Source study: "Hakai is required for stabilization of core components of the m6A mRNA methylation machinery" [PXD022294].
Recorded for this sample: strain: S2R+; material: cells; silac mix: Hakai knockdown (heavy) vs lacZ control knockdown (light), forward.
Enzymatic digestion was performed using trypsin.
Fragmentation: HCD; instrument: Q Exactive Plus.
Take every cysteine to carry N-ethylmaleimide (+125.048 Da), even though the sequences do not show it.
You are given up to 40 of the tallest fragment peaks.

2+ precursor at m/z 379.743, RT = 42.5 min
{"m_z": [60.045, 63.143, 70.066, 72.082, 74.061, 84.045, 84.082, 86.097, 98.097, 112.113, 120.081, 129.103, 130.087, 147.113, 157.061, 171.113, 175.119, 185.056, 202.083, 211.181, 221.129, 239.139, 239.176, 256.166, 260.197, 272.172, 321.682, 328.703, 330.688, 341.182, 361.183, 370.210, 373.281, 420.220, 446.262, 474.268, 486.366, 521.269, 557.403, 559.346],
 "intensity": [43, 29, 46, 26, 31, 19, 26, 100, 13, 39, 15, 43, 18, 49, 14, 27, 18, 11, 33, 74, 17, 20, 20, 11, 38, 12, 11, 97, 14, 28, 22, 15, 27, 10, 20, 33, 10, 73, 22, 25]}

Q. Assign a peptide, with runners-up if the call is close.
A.
#1 SNAILLK (confidence 98%)

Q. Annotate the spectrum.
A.
m/z 60.045: a1
m/z 84.082: K-NH3 immonium
m/z 86.097: L/I immonium
m/z 129.103: y1-H2O
m/z 130.087: y1-NH3
m/z 147.113: y1
m/z 185.056: b2-NH3
m/z 202.083: b2
m/z 260.197: y2
m/z 373.281: y3
m/z 486.366: y4
m/z 557.403: y5